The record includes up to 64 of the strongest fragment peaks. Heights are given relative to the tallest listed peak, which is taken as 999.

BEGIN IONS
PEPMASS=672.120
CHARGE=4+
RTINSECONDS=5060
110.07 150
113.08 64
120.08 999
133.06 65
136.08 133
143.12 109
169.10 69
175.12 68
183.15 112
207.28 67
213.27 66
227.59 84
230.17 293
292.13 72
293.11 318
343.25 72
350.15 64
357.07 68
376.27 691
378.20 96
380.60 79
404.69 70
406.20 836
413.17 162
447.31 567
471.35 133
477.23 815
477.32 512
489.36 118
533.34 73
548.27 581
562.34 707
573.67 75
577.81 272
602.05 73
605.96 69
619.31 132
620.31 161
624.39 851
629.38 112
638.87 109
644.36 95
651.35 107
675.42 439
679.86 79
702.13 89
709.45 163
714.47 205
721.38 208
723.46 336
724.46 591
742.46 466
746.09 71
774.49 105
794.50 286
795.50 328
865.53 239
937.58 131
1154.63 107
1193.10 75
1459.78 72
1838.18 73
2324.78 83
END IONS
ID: IK[TMT6plex]VGDPAEDFGTFFSAVIDAK[TMT6plex], probability 99%
Modified residues: a TMT 6/10/11-plex tag on K2 and a TMT 6/10/11-plex tag on K21
Molecular formula: C119[13C]8H195N25[15N]2O36
Theoretical neutral mass: 2684.4467 Da
Backbone bonds with an ion: 10 of 20
Protein's organism: Mus musculus
Precursor neutral mass: 2684.451 Da
Residues the ladder does not order: I1-K2, V3-D5, P6-D9, T12-A16
Peak labels:
mz,ion
376.27,y1
447.31,y2
562.34,y3
675.42,y4
774.49,y5
471.35,b2
742.46,b5
1154.63,b9
577.81,b9 2+
651.35,b10 2+
679.86,b11 2+
721.38,b12-H2O 2+
714.47,a5
413.17,int DPAE
629.38,int K[TMT6plex]VGD
120.08,immonium F
230.17,cleaved tag

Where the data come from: The sample analysed here came from Mus musculus. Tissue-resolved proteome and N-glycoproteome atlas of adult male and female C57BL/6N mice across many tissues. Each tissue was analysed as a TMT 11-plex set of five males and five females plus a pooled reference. Conditions of this sample: strain: C57BL/6N; sex: male and female mixed in TMT set. Digest: trypsin. The fragmentation method was HCD, and the measurements were made on Orbitrap Exploris 240.